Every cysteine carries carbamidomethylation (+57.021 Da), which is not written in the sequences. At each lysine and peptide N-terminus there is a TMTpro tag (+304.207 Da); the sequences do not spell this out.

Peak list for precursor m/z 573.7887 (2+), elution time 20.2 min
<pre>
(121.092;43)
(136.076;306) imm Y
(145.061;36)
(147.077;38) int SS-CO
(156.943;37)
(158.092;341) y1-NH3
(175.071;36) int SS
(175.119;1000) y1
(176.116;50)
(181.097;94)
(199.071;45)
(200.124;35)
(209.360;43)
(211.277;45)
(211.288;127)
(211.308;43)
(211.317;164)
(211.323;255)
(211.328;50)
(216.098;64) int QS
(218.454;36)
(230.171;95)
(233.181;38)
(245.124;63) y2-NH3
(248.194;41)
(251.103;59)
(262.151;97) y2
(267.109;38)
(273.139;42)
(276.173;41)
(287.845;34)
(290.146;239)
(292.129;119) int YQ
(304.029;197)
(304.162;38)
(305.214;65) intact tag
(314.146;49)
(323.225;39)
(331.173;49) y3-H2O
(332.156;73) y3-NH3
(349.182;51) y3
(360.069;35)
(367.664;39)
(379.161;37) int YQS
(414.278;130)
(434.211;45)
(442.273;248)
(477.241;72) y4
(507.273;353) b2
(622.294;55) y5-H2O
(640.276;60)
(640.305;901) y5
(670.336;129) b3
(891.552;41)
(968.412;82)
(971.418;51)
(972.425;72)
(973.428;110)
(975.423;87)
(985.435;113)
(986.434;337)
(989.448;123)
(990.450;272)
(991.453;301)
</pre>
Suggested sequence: SDYQSSR (very strong)
PTMs: only the fixed ones
Monoisotopic mass: 1145.5638 Da
Error: -0.8 ppm
Intensity explained: 48%
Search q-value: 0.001
Order not shown by the fragments: S1-D2

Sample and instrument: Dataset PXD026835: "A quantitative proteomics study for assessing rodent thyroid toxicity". Derived from Rattus norvegicus. Tissue lysed in RIPA buffer with inhibitors; SP3 digestion with trypsin; TMTpro 16-plex labelling; two fractions; nano-LC (UltiMate 3000, NanoMate ESI) on Q Exactive HF, top-15 data-dependent acquisition. Experimental condition: strain: Wistar (RjHan:WI), male; material: liver; fraction: 2. Digestion was done with trypsin. Run on Q Exactive HF, fragmented with HCD.